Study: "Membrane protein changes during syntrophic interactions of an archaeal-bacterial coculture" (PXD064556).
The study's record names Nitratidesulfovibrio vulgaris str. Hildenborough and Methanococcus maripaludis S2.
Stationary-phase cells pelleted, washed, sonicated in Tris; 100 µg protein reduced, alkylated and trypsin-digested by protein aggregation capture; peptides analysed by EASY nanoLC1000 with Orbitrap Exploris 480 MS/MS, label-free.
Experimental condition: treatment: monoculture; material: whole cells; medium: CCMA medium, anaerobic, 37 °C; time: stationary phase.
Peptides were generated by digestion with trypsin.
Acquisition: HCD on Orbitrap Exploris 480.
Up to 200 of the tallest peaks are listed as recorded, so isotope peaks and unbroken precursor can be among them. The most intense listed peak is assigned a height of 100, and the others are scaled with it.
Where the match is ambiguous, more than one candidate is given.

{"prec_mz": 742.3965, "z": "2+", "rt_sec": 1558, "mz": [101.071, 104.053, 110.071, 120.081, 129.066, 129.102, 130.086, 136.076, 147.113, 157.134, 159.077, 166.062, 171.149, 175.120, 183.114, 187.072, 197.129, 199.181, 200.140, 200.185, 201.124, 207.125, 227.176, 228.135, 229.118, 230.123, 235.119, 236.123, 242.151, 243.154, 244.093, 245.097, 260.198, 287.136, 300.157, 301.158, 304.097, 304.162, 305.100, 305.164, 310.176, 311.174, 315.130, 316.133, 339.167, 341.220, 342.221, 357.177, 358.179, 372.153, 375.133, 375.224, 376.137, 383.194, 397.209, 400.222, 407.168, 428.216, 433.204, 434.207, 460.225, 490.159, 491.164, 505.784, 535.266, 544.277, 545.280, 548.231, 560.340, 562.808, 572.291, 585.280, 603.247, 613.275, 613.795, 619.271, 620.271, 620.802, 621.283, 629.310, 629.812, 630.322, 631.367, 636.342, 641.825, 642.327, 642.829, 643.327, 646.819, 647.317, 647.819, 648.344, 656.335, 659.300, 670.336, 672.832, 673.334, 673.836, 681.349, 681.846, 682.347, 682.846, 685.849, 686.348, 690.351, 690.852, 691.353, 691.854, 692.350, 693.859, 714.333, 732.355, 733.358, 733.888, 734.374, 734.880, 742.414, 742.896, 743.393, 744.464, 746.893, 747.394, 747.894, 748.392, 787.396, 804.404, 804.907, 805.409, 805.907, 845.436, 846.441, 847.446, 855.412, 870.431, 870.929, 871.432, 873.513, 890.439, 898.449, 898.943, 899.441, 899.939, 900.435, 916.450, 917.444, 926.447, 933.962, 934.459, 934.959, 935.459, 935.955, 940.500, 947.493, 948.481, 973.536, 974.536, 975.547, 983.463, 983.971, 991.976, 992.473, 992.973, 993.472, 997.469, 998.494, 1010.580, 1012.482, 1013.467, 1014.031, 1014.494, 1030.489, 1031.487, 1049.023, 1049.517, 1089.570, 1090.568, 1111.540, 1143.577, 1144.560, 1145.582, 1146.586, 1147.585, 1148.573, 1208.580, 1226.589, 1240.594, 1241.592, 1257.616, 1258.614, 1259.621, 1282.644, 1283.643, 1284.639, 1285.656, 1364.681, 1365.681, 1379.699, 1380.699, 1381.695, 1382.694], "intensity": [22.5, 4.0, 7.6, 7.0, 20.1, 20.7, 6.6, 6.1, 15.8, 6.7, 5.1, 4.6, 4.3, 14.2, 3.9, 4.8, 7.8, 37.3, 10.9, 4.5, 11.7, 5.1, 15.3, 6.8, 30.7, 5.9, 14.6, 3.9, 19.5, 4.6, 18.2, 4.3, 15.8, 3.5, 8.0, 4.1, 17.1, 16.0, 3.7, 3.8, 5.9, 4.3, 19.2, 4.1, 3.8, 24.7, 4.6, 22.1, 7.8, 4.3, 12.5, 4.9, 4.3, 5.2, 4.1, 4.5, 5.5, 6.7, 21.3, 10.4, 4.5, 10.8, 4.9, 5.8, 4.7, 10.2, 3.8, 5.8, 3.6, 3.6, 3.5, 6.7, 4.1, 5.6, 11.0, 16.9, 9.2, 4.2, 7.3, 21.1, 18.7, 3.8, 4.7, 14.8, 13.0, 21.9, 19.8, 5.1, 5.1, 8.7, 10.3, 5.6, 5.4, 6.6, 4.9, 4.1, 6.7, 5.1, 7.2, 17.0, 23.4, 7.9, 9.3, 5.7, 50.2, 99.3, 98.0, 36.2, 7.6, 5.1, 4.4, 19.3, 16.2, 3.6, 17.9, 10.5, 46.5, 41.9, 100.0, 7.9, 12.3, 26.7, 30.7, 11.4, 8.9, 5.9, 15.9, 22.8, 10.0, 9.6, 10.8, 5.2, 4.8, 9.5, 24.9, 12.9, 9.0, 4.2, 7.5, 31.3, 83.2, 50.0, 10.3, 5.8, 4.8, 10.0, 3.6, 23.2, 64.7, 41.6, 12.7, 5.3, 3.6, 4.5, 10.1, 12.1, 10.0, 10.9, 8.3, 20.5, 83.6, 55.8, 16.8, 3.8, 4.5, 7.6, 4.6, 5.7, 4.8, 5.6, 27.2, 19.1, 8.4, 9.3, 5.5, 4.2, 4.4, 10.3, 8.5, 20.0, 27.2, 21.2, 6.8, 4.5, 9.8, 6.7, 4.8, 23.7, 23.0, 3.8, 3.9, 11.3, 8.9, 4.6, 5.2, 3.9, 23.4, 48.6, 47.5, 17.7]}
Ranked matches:
#1 LININEKDFSYK	0.90
Calculated mass: 1482.7718 Da
Explained intensity: 14%
Bonds covered: 11 of 11
Precursor neutral mass: 1482.778 Da
Identified fragments: 199.181 -> a2, 1030.489 -> y8, 341.220 -> b3, 1257.616 -> y10, 1258.614 -> y10 iso1, 629.310 -> y10(2+), 129.102 -> y1-H2O, 1031.487 -> y8 iso1, 629.812 -> y10(2+) iso1, 147.113 -> y1, 227.176 -> b2, 1143.577 -> y9, 544.277 -> y4, 685.849 -> y11(2+), 787.396 -> y6, 120.081 -> imm(F), 1240.594 -> y10-NH3, 130.086 -> y1-NH3, 659.300 -> y5, 136.076 -> imm(Y), 310.176 -> y2, 916.450 -> y7, 686.348 -> y11(2+) iso1, 1013.467 -> y8-NH3, 940.500 -> b8, 1241.592 -> y10-NH3 iso1, 1012.482 -> y8-H2O, 342.221 -> b3 iso1, 200.185 -> a2 iso1, 620.802 -> y10-NH3(2+), 397.209 -> y3, 545.280 -> y4 iso1, 1259.621 -> y10 iso2, 733.888 -> precursor-NH3(2+), 572.291 -> y9(2+)
Looks chimeric with: GALDAGMDIPHGDKIIADEER/3 at m/z 741.70, with 129.066 -> b2, 175.120 -> y1, 242.151 -> b3, 304.162 -> y2, 357.177 -> b4, 428.216 -> b5, 433.204 -> y3, 548.231 -> y4, 619.271 -> y5, 732.355 -> y6, 845.436 -> y7, 973.536 -> y8, 1145.582 -> y10, 1282.644 -> y11, 1379.699 -> y12